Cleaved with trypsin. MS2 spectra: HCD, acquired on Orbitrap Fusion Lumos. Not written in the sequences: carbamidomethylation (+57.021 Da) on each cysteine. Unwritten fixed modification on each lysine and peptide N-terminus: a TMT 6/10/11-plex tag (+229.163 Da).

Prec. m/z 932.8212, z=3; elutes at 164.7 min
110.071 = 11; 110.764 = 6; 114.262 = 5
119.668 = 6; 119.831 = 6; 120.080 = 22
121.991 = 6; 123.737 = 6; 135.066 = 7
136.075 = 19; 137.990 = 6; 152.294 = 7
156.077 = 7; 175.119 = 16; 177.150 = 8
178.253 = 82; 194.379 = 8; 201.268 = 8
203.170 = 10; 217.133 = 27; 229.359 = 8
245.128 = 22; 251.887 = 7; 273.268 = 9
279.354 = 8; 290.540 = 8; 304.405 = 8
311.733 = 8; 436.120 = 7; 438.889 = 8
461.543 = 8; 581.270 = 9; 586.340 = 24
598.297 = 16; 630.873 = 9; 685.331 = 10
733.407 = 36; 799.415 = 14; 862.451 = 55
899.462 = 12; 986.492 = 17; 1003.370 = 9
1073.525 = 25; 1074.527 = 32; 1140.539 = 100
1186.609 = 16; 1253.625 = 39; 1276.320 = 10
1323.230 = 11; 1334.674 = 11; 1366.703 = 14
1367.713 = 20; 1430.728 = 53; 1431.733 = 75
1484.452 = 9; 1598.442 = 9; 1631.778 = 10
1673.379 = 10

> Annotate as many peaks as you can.
175.119: y1, 598.297: y4, 685.331: y5, 899.462: y7, 986.492: y8, 1073.525: y9, 1186.609: y10, 1430.728: y12, 586.340: b4, 733.407: b5, 862.451: b6, 1140.539: b8, 1253.625: b9, 1366.703: b10, 581.270: y4-NH3, 217.133: int PF-CO, 245.128: int PF, 120.080: imm. F, 136.075: imm. Y, 1074.527: y9 iso1, 1367.713: b10 iso1, 1431.733: y12 iso1

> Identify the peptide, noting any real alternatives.
GEGLFEYDLLPFLSSTISPYYR (high, 90%)

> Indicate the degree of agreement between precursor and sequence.
The expected m/z is 932.8160, making the error +5.6 ppm.